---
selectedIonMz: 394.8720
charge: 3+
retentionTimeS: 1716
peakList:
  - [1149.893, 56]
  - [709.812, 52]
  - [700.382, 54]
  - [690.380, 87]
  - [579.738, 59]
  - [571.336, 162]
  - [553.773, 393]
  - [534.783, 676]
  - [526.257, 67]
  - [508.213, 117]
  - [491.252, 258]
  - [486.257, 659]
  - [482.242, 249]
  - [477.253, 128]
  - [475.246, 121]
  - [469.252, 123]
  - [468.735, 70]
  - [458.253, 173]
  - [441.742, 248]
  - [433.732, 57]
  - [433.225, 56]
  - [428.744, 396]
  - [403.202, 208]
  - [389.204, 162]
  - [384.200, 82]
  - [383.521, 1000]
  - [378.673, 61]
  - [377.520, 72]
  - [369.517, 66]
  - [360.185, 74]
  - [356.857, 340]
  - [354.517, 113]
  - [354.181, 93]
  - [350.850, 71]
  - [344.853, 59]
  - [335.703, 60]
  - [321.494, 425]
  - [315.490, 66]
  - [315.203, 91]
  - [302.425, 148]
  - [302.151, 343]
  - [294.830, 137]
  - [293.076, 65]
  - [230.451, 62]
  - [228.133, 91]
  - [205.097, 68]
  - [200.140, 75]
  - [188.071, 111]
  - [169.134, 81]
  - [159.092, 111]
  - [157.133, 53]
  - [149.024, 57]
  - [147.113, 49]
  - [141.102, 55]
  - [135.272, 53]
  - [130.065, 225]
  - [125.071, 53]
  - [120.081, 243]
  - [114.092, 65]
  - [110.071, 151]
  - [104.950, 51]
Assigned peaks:
205.097,y1 +W
302.151,y2 +P
458.253,y3 +R
571.336,y4 +L
700.382,y5 +E
428.744,y6++ +R
486.257,y7++ +D
534.783,y8++ +P
356.857,y8+++
477.253,y7-H2O++
354.181,b6-H2O++
159.092,imm. W
Leading candidate: NPDRELRPW 99%
Chemical formula: C52H79N17O15
Calculated monoisotopic mass: 1181.5942 Da
Share of listed intensity explained: 33%
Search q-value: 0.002
Protein: Plasminogen (PLG, P00747)
Protein's organism: Homo sapiens
Observed mass: 1181.594 Da
Cleavage: one end was not made by the enzyme
Order not fixed by the main ion series: none

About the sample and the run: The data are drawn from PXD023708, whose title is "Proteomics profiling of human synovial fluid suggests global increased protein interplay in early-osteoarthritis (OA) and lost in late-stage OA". Source organism: Homo sapiens. Conditions of this sample: material: synovial fluid; clinical group: knee osteoarthritis. Cleavage enzyme: trypsin. MS2 spectra: HCD, acquired on Q Exactive HF-X.